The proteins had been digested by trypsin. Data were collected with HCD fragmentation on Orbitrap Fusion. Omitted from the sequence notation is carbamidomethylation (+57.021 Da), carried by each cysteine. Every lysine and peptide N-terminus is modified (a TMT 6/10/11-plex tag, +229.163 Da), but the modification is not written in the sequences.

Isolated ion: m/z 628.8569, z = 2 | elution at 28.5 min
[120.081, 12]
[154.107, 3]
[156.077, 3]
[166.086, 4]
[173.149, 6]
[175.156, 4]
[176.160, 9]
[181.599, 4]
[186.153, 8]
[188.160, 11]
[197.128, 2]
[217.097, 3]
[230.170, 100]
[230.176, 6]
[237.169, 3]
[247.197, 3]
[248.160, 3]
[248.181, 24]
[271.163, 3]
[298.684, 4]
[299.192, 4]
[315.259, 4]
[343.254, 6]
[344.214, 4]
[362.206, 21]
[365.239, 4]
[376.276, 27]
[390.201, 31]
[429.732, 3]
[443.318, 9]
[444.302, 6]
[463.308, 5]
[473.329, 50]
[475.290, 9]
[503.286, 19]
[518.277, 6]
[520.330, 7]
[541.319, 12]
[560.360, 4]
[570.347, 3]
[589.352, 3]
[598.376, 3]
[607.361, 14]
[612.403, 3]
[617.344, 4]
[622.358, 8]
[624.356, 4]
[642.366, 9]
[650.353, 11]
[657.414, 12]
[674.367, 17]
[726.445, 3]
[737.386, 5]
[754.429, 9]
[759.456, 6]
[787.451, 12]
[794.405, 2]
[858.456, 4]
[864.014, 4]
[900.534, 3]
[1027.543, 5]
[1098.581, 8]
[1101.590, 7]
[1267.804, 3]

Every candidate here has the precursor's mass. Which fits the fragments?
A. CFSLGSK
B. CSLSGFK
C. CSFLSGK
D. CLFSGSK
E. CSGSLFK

D, i.e. CLFSGSK. The counts of b and y ions that match are 6 for A, 2 for B, 4 for C, 10 for D and 2 for E.

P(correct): 0.99
Peak annotations: {"whole tag": 230.170, "b1": 390.201, "y1": 376.276, "a1": 362.206, "b2": 503.286, "y4": 607.361, "Imm-F": 120.081, "b3": 650.353, "a2": 475.290, "y5": 754.429, "a3": 622.358, "y3": 520.330, "b4": 737.386, "y2": 463.308, "y4-H2O": 589.352, "b5": 794.405}
Probably co-isolated: NSSVGLIQLNRPK, 3+, precursor 628.72. Ions: y2 473.329, b3 518.277, b4 617.344, b5 674.367, b6 787.451, b7 900.534, y9 1267.804